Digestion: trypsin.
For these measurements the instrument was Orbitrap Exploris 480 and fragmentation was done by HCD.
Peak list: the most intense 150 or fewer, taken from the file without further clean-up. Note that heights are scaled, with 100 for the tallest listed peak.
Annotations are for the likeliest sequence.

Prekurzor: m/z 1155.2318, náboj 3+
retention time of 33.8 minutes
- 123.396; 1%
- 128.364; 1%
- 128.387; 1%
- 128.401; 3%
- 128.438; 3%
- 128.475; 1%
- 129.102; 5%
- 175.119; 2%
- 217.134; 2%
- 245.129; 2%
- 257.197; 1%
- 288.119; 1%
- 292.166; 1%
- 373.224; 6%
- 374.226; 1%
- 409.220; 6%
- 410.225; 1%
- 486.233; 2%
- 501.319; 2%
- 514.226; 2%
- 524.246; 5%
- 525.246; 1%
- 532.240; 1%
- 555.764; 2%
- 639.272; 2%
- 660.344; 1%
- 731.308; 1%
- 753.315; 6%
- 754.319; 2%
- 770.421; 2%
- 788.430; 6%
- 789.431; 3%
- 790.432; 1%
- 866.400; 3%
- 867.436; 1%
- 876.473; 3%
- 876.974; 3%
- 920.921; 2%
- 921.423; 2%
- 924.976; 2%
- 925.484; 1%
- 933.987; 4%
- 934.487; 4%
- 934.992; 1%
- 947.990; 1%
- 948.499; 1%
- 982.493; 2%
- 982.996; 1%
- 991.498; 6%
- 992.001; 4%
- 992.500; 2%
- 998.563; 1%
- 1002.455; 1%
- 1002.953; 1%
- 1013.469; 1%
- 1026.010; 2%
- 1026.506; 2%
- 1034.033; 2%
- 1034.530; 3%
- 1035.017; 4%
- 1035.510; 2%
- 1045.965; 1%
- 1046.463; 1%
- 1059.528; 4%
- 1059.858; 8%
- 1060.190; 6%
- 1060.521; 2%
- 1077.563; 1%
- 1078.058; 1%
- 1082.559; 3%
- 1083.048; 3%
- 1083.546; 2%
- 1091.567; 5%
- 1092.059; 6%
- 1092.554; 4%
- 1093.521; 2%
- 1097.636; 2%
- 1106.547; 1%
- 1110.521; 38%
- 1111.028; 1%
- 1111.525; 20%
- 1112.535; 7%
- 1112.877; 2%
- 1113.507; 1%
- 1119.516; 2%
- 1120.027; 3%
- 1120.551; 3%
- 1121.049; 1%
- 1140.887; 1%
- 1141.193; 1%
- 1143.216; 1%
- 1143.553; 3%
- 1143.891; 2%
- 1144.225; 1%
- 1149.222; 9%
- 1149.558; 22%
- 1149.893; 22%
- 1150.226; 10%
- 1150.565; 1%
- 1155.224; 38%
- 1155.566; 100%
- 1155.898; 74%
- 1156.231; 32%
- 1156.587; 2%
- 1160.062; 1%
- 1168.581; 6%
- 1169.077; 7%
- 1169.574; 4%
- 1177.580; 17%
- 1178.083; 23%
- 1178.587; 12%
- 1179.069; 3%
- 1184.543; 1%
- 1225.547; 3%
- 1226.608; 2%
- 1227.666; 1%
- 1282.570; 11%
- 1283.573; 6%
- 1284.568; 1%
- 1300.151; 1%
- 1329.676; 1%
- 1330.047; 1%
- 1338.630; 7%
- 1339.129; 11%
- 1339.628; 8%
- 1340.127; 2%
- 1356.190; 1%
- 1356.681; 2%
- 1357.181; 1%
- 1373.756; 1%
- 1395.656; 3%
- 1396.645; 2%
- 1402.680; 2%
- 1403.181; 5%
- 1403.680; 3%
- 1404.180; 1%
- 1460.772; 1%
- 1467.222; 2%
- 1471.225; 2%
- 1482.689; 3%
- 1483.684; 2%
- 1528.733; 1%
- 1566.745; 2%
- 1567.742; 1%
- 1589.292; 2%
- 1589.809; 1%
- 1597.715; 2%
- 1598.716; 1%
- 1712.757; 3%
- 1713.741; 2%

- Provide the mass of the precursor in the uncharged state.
  The value is 3462.674 Da, the product of (m/z − 1.00728) and 3.

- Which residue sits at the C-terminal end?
  Arginine (R)

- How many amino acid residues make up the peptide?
  It contains 30 residues.

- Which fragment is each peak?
  175.119 -> y1; 409.220 -> y3; 524.246 -> y4; 639.272 -> y5; 753.315 -> y6; 866.400 -> y7; 1013.469 -> y8; 1110.521 -> y9; 555.764 -> y9(2+); 1225.547 -> y10; 1282.570 -> y11; 1395.656 -> y12; 1482.689 -> y13; 1597.715 -> y14; 920.921 -> y16(2+); 1002.455 -> y17(2+); 1045.965 -> y18(2+); 1338.630 -> y23(2+); 1402.680 -> y24(2+); 1059.528 -> y27(3+); 288.119 -> b3; 532.240 -> b5; 788.430 -> b7; 998.563 -> b9; 1097.636 -> b10; 1373.756 -> b12; 1460.772 -> b13; 876.473 -> b15(2+); 933.987 -> b16(2+); 991.498 -> b17(2+); 1035.017 -> b18(2+); 1091.567 -> b19(2+); 1177.580 -> b21(2+); 1356.190 -> b24(2+); 514.226 -> b5-18; 770.421 -> b7-18; 924.976 -> b16-18(2+); 982.493 -> b17-18(2+); 1026.010 -> b18-18(2+); 1082.559 -> b19-18(2+); 1168.581 -> b21-18(2+); 1149.222 -> precursor-18(3+); 1149.558 -> precursor-17(3+); 1155.224 -> precursor(3+); 217.134 -> int PF-28; 245.129 -> int PF; 257.197 -> int KK; 292.166 -> int YK; 373.224 -> int PFK; 501.319 -> int PFKK; 374.226 -> int PFK iso1; 410.225 -> y3 iso1; 525.246 -> y4 iso1; 754.319 -> y6 iso1; 789.431 -> b7 iso1; 790.432 -> b7 iso2; 876.974 -> b15(2+) iso1; 921.423 -> y16(2+) iso1; 925.484 -> b16-18(2+) iso1; 934.487 -> b16(2+) iso1; 934.992 -> b16(2+) iso2; 982.996 -> b17-18(2+) iso1; 992.001 -> b17(2+) iso1; 992.500 -> b17(2+) iso2; 1002.953 -> y17(2+) iso1; 1026.506 -> b18-18(2+) iso1; 1035.510 -> b18(2+) iso1; 1046.463 -> y18(2+) iso1; 1059.858 -> y27(3+) iso1; 1060.190 -> y27(3+) iso2; 1060.521 -> y27(3+) iso3; 1092.059 -> b19(2+) iso1; 1092.554 -> b19(2+) iso2; 1111.525 -> y9 iso1; 1112.535 -> y9 iso2; 1149.893 -> precursor-17(3+) iso1; 1150.226 -> precursor-17(3+) iso2; 1150.565 -> precursor-17(3+) iso3; 1155.566 -> precursor(3+) iso1; 1155.898 -> precursor(3+) iso2; 1156.231 -> precursor(3+) iso3; 1169.077 -> b21-18(2+) iso1; 1169.574 -> b21-18(2+) iso2; 1178.083 -> b21(2+) iso1; 1178.587 -> b21(2+) iso2; 1283.573 -> y11 iso1; 1284.568 -> y11 iso2; 1339.129 -> y23(2+) iso1; 1339.628 -> y23(2+) iso2; 1340.127 -> y23(2+) iso3; 1356.681 -> b24(2+) iso1; 1357.181 -> b24(2+) iso2; 1403.181 -> y24(2+) iso1; 1403.680 -> y24(2+) iso2; 1404.180 -> y24(2+) iso3; 1483.684 -> y13 iso1; 1598.716 -> y14 iso1

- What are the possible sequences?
  EGTPFKKPIVEFSYKDDSLGDPFINDDYAR (99%)